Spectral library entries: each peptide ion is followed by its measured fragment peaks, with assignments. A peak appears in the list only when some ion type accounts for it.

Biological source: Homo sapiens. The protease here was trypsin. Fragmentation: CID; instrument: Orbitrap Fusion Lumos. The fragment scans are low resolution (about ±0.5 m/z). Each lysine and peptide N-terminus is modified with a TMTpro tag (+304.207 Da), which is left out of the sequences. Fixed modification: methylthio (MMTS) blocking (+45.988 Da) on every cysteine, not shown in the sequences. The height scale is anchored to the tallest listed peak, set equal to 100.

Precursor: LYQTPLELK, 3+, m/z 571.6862
405.77 : 8% (b(4)++)
418.30 : 4% (b(1))
445.39 : 14% (b(5)-H2O++)
451.31 : 98% (y(1))
454.37 : 8% (b(5)++)
501.89 : 10% (b(6)-H2O++)
510.82 : 24% (b(6)++)
546.43 : 4% (y(2)-H2O)
557.86 : 11% (y(7)-H2O++)
564.36 : 52% (y(2))
565.65 : 44% (parent-H2O+++)
575.45 : 22% (b(7)++)
581.38 : 5% (b(2))
622.95 : 8% (b(8)-H2O++)
632.03 : 100% (b(8)++)
693.39 : 12% (y(3))
694.37 : 3% (y(3) 13C)
709.41 : 13% (b(3))
710.42 : 3% (b(3) 13C)
810.48 : 66% (b(4))
811.43 : 15% (b(4) 13C)
903.52 : 6% (y(5))
1020.53 : 4% (b(6))
1149.69 : 4% (b(7))
Confidence: 99%